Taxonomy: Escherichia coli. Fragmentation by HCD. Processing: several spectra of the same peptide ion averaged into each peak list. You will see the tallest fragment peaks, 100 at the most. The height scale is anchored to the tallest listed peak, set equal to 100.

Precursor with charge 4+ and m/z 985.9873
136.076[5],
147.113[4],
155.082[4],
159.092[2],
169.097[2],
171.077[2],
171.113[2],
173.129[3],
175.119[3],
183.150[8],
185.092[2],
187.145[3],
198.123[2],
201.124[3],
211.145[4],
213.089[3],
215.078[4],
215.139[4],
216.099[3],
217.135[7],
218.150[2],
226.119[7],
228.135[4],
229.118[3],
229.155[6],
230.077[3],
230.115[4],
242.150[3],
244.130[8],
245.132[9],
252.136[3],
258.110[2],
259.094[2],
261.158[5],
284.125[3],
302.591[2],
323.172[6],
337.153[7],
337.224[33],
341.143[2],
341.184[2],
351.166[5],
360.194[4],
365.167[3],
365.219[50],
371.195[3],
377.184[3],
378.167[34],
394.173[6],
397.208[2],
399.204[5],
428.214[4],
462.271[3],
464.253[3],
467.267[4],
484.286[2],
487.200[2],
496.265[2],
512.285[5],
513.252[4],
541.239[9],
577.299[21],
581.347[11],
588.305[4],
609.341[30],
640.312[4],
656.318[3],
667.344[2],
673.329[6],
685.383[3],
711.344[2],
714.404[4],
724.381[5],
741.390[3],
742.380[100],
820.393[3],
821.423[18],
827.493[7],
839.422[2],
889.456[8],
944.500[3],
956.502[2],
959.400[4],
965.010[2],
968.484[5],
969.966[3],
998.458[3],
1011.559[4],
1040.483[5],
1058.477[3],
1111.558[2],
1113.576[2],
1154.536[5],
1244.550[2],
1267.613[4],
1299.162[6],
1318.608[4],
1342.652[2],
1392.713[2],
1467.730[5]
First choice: E[Glu->pyro-Glu]PQGFVADATIN[Deamidated]TPN[Deamidated]GVLVASGKHEDMYTAINELINK
P(correct): 0.45
Close rivals: E[Glu->pyro-Glu]PQGFVADATINTPN[Deamidated]GVLVASGKHEDMYTAIN[Deamidated]ELINK 0.35; E[Glu->pyro-Glu]PQGFVADATIN[Deamidated]TPNGVLVASGKHEDMYTAIN[Deamidated]ELINK 0.05
The peaks do not settle the modification site.
Protein match: Ribosome-associated inhibitor A (raiA, P0AD49)
Ion assignments for the leading candidate: y1+ 147.113; y2+ 261.158; b3+ 337.153; b4+ 394.173; b5+ 541.239; b6+ 640.312; b7+ 711.344; b10+ 998.458; b11+ 1111.558; y2-NH3+ 244.130; y24-NH3++ 1299.162; a5+ 513.252; imm. Y 136.076